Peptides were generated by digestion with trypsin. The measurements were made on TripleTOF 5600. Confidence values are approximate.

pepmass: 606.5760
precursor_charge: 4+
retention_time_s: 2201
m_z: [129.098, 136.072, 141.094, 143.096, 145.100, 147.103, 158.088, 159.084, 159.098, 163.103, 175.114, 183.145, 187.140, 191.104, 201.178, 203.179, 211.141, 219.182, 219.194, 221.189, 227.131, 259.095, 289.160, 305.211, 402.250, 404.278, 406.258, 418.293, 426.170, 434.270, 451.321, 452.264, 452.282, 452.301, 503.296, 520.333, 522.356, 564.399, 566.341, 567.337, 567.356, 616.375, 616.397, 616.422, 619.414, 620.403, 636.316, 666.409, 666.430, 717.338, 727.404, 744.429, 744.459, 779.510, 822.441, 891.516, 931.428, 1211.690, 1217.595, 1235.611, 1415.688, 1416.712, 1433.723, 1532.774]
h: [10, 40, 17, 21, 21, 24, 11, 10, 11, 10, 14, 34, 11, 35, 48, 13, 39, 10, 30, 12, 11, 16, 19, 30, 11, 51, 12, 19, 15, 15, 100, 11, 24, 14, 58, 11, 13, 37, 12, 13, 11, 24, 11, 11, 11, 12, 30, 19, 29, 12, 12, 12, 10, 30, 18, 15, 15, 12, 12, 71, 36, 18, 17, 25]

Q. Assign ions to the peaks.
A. y3 (289.160), y4 (402.250), b1 (404.278), y5 (503.296), a3 (520.333), y6 (616.375), b10^2+ (717.338), y7-17 (727.404), y7 (744.429), y8 (891.516), b8-18 (1217.595), b8 (1235.611), b10-18 (1415.688), b10 (1433.723), b11 (1532.774)

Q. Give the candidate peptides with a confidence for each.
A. [iTRAQ8plex]-VSGWRDDDPTVFQLTIGGR
Match probability: 0.99

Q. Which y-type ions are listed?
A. y3, y4, y5, y6, y7 and y8.